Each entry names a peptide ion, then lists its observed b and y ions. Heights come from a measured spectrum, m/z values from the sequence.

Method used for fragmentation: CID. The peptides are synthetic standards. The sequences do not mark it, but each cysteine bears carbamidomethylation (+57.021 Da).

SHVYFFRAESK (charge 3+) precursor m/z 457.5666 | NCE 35
147.113 ... 1 "y1"
217.616 ... 1 "y4++"
225.098 ... 29 "b2"
234.145 ... 19 "y2"
324.167 ... 14 "b3"
434.225 ... 1 "y4"
442.735 ... 3 "y7++"
469.238 ... 2 "b7++"
487.230 ... 2 "b4"
504.756 ... 2 "b8++"
524.267 ... 36 "y8++"
569.277 ... 59 "b9++"
573.801 ... 100 "y9++"
612.793 ... 5 "b10++"
634.298 ... 2 "b5"
642.330 ... 2 "y10++"
737.394 ... 1 "y6"
884.462 ... 2 "y7"

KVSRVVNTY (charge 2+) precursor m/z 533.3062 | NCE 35
182.081 ... 16 "y1"
228.171 ... 6 "b2"
283.129 ... 39 "y2"
315.203 ... 3 "b3"
335.224 ... 7 "b6++"
376.208 ... 2 "y6++"
392.245 ... 19 "b7++"
397.172 ... 12 "y3"
419.725 ... 22 "y7++"
442.769 ... 85 "b8++"
469.259 ... 1 "y8++"
471.304 ... 10 "b4"
496.240 ... 3 "y4"
570.372 ... 18 "b5"
595.309 ... 2 "y5"
669.441 ... 79 "b6"
751.410 ... 5 "y6"
783.484 ... 49 "b7"
838.442 ... 100 "y7"
884.531 ... 12 "b8"
937.510 ... 85 "y8"

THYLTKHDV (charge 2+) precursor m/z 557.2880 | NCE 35
233.113 ... 5 "y2"
239.114 ... 70 "b2"
370.172 ... 36 "y3"
402.177 ... 42 "b3"
441.235 ... 15 "b7++"
498.267 ... 14 "y4"
498.749 ... 84 "b8++"
506.764 ... 43 "y8++"
515.261 ... 19 "b4"
599.315 ... 22 "y5"
616.309 ... 11 "b5"
712.399 ... 38 "y6"
744.404 ... 18 "b6"
875.462 ... 100 "y7"

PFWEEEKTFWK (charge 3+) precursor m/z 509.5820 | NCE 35
240.634 ... 2 "y3++"
245.128 ... 8 "b2"
333.192 ... 3 "y2"
355.205 ... 3 "y5++"
419.727 ... 16 "y6++"
431.208 ... 3 "b3"
480.261 ... 4 "y3"
484.248 ... 3 "y7++"
548.769 ... 4 "y8++"
560.250 ... 6 "b4"
581.308 ... 11 "y4"
641.809 ... 100 "y9++"
689.293 ... 9 "b5"
690.817 ... 5 "b10++"
709.403 ... 3 "y5"
715.343 ... 35 "y10++"
818.336 ... 4 "b6"
838.446 ... 2 "y6"
946.430 ... 1 "b7"
967.488 ... 4 "y7"
1096.531 ... 2 "y8"